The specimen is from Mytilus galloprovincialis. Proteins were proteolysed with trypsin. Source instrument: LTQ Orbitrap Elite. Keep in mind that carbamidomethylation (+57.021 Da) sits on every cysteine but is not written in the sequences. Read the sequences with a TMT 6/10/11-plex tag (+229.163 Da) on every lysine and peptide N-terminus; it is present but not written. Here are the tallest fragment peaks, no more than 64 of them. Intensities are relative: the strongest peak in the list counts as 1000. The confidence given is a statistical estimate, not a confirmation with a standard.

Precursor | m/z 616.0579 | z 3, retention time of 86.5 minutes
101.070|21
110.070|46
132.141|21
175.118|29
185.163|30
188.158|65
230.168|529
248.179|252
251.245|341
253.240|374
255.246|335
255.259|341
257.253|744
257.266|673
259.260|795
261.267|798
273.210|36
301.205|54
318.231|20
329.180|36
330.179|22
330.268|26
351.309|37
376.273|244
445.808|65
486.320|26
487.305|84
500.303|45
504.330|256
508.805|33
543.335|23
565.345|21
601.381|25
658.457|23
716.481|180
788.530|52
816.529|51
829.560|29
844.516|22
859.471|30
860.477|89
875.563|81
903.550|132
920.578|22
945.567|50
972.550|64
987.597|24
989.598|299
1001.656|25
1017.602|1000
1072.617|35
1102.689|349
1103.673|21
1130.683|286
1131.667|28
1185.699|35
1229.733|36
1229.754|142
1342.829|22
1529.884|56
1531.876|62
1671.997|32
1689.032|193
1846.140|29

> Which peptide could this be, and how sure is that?
AKGTSNIVLQK
Confidence: firm, 99%
Other contenders: none close

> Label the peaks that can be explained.
101.070 (immonium Q), 230.168 (whole tag), 273.210 (a1), 301.205 (b1), 376.273 (y1), 486.320 (y2-H2O), 487.305 (y2-NH3), 500.303 (b6-H2O²⁺), 504.330 (y2), 658.457 (b2), 716.481 (y4), 788.530 (a4), 816.529 (b4), 829.560 (y5), 875.563 (a5), 903.550 (b5), 1017.602 (b6), 1102.689 (a7), 1130.683 (b7), 1229.754 (b8), 1342.829 (b9)

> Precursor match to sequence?
Since the calculated m/z is 616.0625, the error works out to -7.4 ppm.